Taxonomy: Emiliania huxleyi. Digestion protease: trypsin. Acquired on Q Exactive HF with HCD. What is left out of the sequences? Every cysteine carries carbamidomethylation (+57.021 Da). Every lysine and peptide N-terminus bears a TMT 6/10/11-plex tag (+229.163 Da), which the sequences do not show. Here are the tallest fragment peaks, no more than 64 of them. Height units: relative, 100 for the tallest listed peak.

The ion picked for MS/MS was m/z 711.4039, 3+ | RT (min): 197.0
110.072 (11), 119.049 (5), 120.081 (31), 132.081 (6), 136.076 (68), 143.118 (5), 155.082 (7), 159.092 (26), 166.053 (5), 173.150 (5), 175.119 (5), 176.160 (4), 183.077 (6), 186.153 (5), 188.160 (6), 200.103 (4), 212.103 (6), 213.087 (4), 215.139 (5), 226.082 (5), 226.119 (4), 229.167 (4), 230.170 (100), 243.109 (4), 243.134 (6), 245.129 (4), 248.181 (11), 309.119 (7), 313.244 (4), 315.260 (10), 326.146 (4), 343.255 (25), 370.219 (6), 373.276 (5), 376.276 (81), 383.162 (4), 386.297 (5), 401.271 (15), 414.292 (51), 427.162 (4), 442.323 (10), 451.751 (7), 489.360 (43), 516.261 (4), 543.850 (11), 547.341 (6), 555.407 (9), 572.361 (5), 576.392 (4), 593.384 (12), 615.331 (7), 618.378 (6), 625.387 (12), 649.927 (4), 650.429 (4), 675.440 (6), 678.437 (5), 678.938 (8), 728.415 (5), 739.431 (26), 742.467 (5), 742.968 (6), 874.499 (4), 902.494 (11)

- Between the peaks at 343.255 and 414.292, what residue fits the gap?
  The step is 71.037; alanine (A) has residue mass 71.037 and matches it.

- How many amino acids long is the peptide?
  Residue count: 14.

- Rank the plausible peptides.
  LAPNNYIEAQNWLK
Estimated probability: 99%
Next best: none found

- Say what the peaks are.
  136.076 -> Y immonium | 159.092 -> W immonium | 200.103 -> int(AQ) | 212.103 -> int(PN) | 215.139 -> int(IE-CO) | 230.170 -> tag ion | 243.109 -> int(QN) | 243.134 -> int(IE) | 315.260 -> a(1) | 326.146 -> int(PNN) | 343.255 -> b(1) | 376.276 -> y(1) | 386.297 -> a(2) | 414.292 -> b(2) | 489.360 -> y(2) | 625.387 -> b(4) | 675.440 -> y(3) | 739.431 -> b(5) | 874.499 -> a(6) | 902.494 -> b(6)

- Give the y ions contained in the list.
  y1, y2 and y3.